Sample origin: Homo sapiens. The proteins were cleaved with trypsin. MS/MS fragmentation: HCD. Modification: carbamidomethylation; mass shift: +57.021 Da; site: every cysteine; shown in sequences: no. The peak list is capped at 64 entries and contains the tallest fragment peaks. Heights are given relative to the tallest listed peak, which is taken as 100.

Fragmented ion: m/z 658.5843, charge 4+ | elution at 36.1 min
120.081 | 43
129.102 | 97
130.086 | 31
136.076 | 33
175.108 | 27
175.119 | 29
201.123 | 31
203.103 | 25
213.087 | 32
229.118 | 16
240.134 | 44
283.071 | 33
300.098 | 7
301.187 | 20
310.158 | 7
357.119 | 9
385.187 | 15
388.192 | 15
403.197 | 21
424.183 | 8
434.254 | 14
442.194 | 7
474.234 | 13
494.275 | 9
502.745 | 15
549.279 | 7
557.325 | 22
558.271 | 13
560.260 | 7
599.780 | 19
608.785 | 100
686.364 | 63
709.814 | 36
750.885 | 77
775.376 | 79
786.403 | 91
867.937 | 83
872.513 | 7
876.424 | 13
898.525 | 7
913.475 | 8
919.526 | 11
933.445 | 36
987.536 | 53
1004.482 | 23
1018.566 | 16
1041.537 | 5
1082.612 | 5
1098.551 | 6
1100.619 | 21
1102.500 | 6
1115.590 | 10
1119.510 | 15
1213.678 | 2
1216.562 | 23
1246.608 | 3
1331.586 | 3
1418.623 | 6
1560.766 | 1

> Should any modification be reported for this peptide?
No, none to report.

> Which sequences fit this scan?
TTLDKSLLDIISDPDAGTPEDKMR
How sure: very strong, 99%
Alternatives: none close

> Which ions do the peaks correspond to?
608.785	y11^2+
775.376	y6
987.536	b9
933.445	y8
709.814	y13^2+
213.087	int DP
201.123	int SL
175.119	y1
175.108	a2
203.103	b2
1216.562	y11
1004.482	y9
1100.619	b10
599.780	y11-18^2+
229.118	int LD
388.192	y6^2+
502.745	y9^2+
1119.510	y10
434.254	y3
876.424	y7
494.275	b9^2+
442.194	int PDAGT
872.513	b8
549.279	y4
560.260	y10^2+
1418.623	y13
1082.612	b10-18
1331.586	y12

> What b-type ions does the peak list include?
b2, b8, b9 and b10.

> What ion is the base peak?
Ion: y11^2+. m/z: 608.785. Corresponds to the last 11 residues (PDAGTPEDKMR), charge 2+.

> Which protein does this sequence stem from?
Sec1 family domain-containing protein 1 (SCFD1, Q8WVM8), residues 432 to 455.

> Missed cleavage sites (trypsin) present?
2 in total, after K5 and K22.